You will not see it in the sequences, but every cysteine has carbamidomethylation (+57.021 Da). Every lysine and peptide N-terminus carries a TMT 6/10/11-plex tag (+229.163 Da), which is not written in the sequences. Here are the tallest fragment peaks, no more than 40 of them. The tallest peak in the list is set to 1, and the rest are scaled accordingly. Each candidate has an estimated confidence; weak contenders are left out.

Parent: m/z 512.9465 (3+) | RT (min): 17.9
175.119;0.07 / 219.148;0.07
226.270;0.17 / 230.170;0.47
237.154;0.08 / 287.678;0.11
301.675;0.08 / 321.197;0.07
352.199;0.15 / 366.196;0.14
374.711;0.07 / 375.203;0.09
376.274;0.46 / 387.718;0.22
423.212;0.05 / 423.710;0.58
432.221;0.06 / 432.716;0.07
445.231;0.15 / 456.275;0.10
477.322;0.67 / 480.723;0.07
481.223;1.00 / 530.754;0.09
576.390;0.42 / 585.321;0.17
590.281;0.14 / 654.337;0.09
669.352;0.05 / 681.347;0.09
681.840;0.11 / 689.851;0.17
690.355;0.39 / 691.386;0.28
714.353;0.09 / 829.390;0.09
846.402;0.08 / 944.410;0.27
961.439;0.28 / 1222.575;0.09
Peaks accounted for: y1 376.274, y2 477.322, y3 576.390, b2(2+) 237.154, b3(2+) 301.675, b4(2+) 366.196, b5(2+) 423.710, b6 961.439, b6(2+) 481.223, b7(2+) 530.754, b2-17 456.275, b3-17 585.321, b4-17 714.353, b5-17 829.390, b6-17 944.410, whole tag 230.170
Plausible peptides: {"SREEDDVTK": "99%"}
PTMs: only the fixed ones
Calculated mass: 1535.8197 Da
Error: -1.3 ppm
Bond coverage: 7 of 8
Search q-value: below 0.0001
Source protein: Wolframin (WFS1, O76024)
Protein's organism: Homo sapiens
Neutral mass: 1535.818 Da

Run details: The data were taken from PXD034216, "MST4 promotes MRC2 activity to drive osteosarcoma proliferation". Material from Homo sapiens was analysed. Protein digestion was performed with trypsin. Fragmentation: HCD; instrument: Orbitrap Fusion.